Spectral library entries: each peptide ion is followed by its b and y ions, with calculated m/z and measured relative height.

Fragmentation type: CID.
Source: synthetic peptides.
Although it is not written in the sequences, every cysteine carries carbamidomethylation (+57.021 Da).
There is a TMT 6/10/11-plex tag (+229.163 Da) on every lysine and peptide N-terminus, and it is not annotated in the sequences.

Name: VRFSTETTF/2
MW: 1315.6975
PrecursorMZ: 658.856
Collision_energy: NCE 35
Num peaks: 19
267.134 14 y2
329.239 3 b1
360.224 3 b4^2
368.182 2 y3
410.748 7 b5^2
475.269 71 b6^2
485.340 8 b2
494.740 3 y8^2
525.793 50 b7^2
576.317 100 b8^2
598.272 1 y5
632.408 8 b3
719.440 3 b4
820.488 6 b5
832.372 2 y7
949.530 29 b6
988.473 9 y8
1050.578 25 b7
1151.626 8 b8

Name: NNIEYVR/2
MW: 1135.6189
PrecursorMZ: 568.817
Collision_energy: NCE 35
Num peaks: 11
175.119 13 y1
274.187 2 y2
344.213 7 b1
437.251 53 y3
458.256 18 b2
571.340 6 b3
679.377 8 y5
700.383 100 b4
793.420 16 y6
863.446 63 b5
962.514 37 b6

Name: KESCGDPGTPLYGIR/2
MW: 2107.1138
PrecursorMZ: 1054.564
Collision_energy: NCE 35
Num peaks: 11
587.428 2 b1
716.471 2 b2
718.425 2 y6
803.503 1 b3
882.456 1 b12^2
967.508 2 b14^2
973.547 100 y9
1020.555 1 b5
1135.582 91 b6
1392.658 2 y13
1934.009 2 b14